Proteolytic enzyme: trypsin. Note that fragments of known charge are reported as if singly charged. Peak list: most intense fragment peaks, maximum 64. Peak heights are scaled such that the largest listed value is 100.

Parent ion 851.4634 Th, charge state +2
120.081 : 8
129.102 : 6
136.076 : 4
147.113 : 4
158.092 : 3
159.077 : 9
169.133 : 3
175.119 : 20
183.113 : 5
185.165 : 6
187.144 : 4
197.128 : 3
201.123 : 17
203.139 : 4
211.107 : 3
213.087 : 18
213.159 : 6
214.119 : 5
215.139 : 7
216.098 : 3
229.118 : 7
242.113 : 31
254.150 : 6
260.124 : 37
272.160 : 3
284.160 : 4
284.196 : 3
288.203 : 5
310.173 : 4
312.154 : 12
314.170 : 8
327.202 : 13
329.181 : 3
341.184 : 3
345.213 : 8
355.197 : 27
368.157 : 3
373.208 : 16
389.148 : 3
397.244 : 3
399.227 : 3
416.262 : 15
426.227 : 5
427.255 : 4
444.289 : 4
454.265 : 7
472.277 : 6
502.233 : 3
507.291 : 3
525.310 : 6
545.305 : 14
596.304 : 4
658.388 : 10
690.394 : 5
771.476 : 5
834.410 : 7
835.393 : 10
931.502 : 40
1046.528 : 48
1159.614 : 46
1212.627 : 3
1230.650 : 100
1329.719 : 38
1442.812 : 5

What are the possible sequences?
TGTLVALDC(cam)LLEQLR
P(correct): 0.99

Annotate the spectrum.
175.119 → y1 +R
288.203 → y2 +L
416.262 → y3 +Q
545.305 → y4 +E
658.388 → y5 +L
771.476 → y6 +L
931.502 → y7 +C(cam)
1046.528 → y8 +D
1159.614 → y9 +L
1230.650 → y10 +A
1329.719 → y11 +V
1442.812 → y12 +L
159.077 → b2 +TG
260.124 → b3 +T
373.208 → b4 +L
472.277 → b5 +V
158.092 → y1-NH3
242.113 → b3-H2O
355.197 → b4-H2O
454.265 → b5-H2O
345.213 → a4
185.165 → internal LV-CO
187.144 → internal TL-CO
197.128 → internal TL-H2O
201.123 → internal LD-CO
213.159 → internal LV
215.139 → internal TL
229.118 → internal LD
254.150 → internal GTL-H2O
272.160 → internal GTL
284.196 → internal LVA
389.148 → internal LDC(cam)
399.227 → internal VALD
502.233 → internal LDC(cam)L